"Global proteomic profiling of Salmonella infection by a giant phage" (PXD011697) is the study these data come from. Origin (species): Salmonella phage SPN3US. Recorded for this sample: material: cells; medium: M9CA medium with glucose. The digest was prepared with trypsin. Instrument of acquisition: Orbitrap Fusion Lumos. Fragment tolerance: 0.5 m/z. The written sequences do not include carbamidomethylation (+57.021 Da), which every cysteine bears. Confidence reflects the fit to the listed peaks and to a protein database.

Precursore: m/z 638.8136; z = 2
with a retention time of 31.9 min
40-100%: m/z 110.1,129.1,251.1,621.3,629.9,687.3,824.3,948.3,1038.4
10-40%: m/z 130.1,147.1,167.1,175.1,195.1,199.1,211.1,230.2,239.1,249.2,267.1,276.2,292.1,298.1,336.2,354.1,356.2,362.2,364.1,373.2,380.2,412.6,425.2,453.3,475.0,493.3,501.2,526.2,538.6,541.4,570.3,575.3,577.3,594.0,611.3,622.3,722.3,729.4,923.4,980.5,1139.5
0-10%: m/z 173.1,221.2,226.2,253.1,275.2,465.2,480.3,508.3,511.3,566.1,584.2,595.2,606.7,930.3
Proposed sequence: HTDVHWQPTR
Estimated probability: 99%
Alternatives: nothing close
PTMs: none; Elemental formula: C56H81N19O16; Calculated monoisotopic mass: 1275.6109 Da; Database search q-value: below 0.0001; Residues the ladder does not order: none
Annotation: y1 at 175.1, y2 at 276.2, y3 at 373.2, y4 at 501.2, y5 at 687.3, y6 at 824.3, y6++ at 412.6, y7 at 923.4, y8 at 1038.4, y9 at 1139.5, y9++ at 570.3, b2 at 239.1, b3 at 354.1, a2 at 211.1, a4 at 425.2, b4 or y7-H2O++ at 453.3, prec-H2O++ at 629.9